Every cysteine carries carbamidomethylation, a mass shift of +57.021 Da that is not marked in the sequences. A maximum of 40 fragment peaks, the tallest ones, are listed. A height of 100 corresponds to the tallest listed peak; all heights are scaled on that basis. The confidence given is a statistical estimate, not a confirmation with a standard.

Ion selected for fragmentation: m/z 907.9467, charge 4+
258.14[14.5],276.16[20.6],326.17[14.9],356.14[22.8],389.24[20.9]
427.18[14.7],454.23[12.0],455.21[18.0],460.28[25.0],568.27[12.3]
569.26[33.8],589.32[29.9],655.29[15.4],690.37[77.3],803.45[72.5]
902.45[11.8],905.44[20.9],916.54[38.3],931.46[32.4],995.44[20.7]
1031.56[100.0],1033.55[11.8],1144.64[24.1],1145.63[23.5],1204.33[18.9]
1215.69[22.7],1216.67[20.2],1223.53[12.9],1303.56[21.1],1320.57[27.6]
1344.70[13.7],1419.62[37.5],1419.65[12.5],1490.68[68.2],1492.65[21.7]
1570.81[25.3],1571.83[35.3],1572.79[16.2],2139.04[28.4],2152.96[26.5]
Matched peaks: 276.16 -> y2 +EK, 389.24 -> y3 +I, 460.28 -> y4 +A, 589.32 -> y5 +E, 690.37 -> y6 +T, 803.45 -> y7 +I, 916.54 -> y8 +L, 1031.56 -> y9 +D, 1144.64 -> y10 +L, 1215.69 -> y11 +A, 1344.70 -> y12 +E, 1570.81 -> y14 +PE, 905.44 -> b9, 1320.57 -> b14, 1419.65 -> b15 +V, 1490.68 -> b16 +A, 1303.56 -> b14-NH3, 326.17 -> int PDI, 356.14 -> int PEE, 427.18 -> int PEEA, 454.23 -> int PDIQ, 568.27 -> int PDIQN, 655.29 -> int PEEALD
Top hit: KYGQSAGNVGDEGGVAPDIQNPEEALDLITEAIEK selected as M+1 - 0.75; or KYGQSAGNVGDEGGVAPDIQN[Deamidated]PEEALDLITEAIEK - 0.10; or another sequence or form - 0.15
Organism: Sordaria macrospora
Measured neutral mass: 3627.758 Da (M+1 peak)

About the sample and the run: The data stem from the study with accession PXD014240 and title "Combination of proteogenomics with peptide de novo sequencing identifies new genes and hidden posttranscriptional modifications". Taxonomy: Sordaria macrospora. Conditions of this sample: strain: R19027 (wild type); genotype: wild type; genome: PRJNA391581; material: mycelium; time: 7 days; medium: BMM liquid medium; method: trypsin digestion, pH 8. Proteins were proteolysed with trypsin.